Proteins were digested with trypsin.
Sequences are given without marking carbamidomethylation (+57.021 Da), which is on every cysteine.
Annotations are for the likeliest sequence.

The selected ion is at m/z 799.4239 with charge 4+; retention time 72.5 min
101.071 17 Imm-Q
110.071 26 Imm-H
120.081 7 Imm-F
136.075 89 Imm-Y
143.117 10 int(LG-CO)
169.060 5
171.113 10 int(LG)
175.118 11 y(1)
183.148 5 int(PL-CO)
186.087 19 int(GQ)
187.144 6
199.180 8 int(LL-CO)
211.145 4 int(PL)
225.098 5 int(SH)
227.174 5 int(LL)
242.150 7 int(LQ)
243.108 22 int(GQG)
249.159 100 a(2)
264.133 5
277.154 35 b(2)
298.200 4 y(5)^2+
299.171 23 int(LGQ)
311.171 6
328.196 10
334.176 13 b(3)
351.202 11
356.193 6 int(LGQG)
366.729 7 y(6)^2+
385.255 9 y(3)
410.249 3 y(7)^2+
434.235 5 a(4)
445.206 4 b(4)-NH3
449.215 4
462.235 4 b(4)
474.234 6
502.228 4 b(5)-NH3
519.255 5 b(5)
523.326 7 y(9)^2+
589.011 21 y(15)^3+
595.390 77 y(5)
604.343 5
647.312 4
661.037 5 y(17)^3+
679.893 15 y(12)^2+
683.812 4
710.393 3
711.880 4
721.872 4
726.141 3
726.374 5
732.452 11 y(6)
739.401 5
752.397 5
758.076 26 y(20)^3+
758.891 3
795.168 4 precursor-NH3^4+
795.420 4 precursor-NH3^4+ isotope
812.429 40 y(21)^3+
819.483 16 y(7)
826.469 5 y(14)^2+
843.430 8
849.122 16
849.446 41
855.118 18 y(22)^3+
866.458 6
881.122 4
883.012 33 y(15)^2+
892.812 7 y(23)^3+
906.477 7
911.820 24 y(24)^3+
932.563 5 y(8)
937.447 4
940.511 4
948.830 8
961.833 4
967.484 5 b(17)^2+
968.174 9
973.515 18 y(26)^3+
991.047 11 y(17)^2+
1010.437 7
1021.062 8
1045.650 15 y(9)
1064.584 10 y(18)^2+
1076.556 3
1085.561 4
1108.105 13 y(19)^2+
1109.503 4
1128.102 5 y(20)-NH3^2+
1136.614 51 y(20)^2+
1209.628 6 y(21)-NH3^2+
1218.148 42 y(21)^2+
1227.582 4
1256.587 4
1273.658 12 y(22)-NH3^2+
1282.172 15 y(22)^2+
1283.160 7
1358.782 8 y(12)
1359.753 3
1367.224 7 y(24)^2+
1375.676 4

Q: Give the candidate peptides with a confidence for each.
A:
1. YLGQGLQYGSFTDLRHPTDLLSHPLPLR	0.99

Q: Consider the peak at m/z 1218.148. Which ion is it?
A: The peak at m/z 1218.148 belongs to y(21)^2+, i.e. the last 21 residues (YGSFTDLRHPTDLLSHPLPLR), charge 2+.

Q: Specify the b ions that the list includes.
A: b2, b3, b4, b5 and b17.